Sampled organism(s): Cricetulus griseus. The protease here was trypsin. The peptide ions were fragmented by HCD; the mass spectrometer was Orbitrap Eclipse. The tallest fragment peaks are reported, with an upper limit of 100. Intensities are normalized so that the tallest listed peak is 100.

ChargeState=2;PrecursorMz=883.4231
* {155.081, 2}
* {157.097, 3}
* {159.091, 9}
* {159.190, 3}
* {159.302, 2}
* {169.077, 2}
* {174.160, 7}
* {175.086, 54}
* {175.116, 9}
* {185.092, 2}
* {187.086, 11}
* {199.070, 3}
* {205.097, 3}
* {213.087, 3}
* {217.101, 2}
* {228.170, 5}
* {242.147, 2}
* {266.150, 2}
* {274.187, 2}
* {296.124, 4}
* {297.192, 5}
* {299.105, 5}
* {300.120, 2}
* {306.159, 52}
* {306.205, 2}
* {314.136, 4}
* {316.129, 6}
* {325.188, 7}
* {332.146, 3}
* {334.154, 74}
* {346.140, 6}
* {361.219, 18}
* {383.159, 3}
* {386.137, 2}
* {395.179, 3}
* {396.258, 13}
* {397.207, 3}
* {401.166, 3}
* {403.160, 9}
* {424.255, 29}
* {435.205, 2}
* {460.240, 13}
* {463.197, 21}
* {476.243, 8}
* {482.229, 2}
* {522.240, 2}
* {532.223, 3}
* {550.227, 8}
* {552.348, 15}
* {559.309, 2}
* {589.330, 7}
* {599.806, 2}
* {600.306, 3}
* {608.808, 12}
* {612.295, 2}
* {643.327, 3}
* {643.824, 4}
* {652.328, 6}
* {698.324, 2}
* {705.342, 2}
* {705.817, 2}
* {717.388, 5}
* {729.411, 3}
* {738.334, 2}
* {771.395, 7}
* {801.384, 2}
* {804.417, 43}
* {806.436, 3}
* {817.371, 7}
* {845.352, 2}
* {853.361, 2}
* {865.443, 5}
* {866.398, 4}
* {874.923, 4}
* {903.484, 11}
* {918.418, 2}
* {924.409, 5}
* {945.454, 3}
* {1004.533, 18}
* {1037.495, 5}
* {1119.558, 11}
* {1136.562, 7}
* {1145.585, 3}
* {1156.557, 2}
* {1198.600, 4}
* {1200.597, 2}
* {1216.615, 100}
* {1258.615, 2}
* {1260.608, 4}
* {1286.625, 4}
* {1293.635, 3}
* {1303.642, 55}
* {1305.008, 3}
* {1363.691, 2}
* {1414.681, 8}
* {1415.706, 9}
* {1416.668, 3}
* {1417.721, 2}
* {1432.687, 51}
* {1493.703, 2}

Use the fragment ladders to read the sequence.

The precursor sits at m/z 883.4231 with charge 2+, so the neutral mass is 1764.832 Da.

y ions: C-terminus first, starting mass water plus a proton (19.018):
y1 175.116: +156.098 = R
y2 274.187: +99.071 = V
y3 361.219: +87.032 = S
y4 476.243: +115.024 = D
y5 589.330: +113.087 = L/I
y6 717.388: +128.058 = Q
y7 804.417: +87.029 = S
y8 903.484: +99.067 = V
y9 1004.533: +101.049 = T
y10 1119.558: +115.025 = D
y11 1216.615: +97.057 = P
y12 1303.642: +87.027 = S
y13 1432.687: +129.045 = E
Intact peptide (MH+) less the final y ion: 333.15 = tentatively F + W, order unknown

b series read N-terminus first; origin at a proton (1.007):
b2 334.154: +333.147 = tentatively F + W, order unknown
b3 463.197: +129.043 = E
b4 550.227: +87.030 = S

These singly charged ions give only part of the sequence: {333.147}ESPDTVSQLDSVR. L stands for leucine or isoleucine, which have the same mass.

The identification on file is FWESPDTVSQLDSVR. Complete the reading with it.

333.147 = FW (calculated 333.148)
The whole peptide comes to 1764.832 Da, against 1764.832 measured.

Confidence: near certain, 99%
Peak annotations:
| m/z | ion |
|---|---|
| 175.12 | y1 |
| 274.19 | y2 |
| 361.22 | y3 |
| 476.24 | y4 |
| 589.33 | y5 |
| 717.39 | y6 |
| 804.42 | y7 |
| 903.48 | y8 |
| 1004.53 | y9 |
| 1119.56 | y10 |
| 1216.62 | y11 |
| 608.81 | y11(2+) |
| 1303.64 | y12 |
| 652.33 | y12(2+) |
| 1432.69 | y13 |
| 334.15 | b2 |
| 463.20 | b3 |
| 550.23 | b4 |
| 1198.60 | y11-H2O |
| 599.81 | y11-H2O(2+) |
| 1286.63 | y12-NH3 |
| 643.33 | y12-H2O(2+) |
| 1414.68 | y13-H2O |
| 801.38 | y14-NH3(2+) |
| 532.22 | b4-H2O |
| 845.35 | b7-H2O |
| 306.16 | a2 |
| 435.21 | a3 |
| 157.10 | int(SP-CO) |
| 185.09 | int(SP) |
| 213.09 | int(PD) |
| 242.15 | int(QL) |
| 296.12 | int(ESP-H2O) |
| 300.12 | int(SPD) |
| 314.14 | int(ESP) |
| 316.13 | int(WE) |
| 401.17 | int(SPDT) |
| 403.16 | int(WES) |
| 159.09 | Imm-W |
| 600.31 | y11-H2O(2+) 13C |
| 643.82 | y12-H2O(2+) 13C |
Probable second peptide in the scan: SDSLAGVVIADSEYPSR (2+), giving y6 738.33, y7 853.36, y8 924.41, y10 1136.56